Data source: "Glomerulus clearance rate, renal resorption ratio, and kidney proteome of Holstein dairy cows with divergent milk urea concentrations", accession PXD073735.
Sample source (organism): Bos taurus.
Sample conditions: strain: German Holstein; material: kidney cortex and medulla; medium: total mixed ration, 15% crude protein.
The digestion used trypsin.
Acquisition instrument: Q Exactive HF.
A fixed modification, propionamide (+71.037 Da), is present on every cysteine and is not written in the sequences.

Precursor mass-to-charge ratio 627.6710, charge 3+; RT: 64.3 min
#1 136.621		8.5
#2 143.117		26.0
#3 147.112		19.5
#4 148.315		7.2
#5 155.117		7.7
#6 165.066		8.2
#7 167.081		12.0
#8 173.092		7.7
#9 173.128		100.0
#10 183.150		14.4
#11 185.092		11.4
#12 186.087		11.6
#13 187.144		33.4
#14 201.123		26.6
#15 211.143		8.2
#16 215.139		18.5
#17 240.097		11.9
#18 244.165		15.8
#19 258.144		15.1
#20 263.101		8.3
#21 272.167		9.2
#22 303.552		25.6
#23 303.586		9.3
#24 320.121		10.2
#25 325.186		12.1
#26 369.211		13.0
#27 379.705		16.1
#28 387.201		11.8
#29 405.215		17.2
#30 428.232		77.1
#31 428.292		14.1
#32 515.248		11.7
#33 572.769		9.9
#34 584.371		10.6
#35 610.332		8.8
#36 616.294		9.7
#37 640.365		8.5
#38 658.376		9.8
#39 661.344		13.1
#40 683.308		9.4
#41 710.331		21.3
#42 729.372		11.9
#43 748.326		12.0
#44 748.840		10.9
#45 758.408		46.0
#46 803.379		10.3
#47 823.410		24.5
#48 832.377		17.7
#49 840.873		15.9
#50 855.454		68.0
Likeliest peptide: TLASENIPSLPPGGELASK (0.90)
Molecular formula: C82H137N21O29
Calculated mass: 1879.9891 Da
Error: +1.1 ppm
Explained intensity: 38%
Cleavages seen: 7 of 18
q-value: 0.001
Source protein: Protein phosphatase 1A (PPM1A, O62829)
Protein positions: 336-354
Protein's organism: Bos taurus
Observed mass: 1879.991 Da
Interpreted peaks:
| m/z | ion |
|---|---|
| 147.112 | y1 |
| 187.144 | a2 |
| 201.123 | y4-NH3²⁺ |
| 215.139 | b2 |
| 325.186 | internal-NIP |
| 379.705 | y8²⁺ |
| 428.232 | y9²⁺ |
| 616.294 | b6 |
| 661.344 | y7 |
| 729.372 | b7 |
| 758.408 | y8 |
| 855.454 | y9 |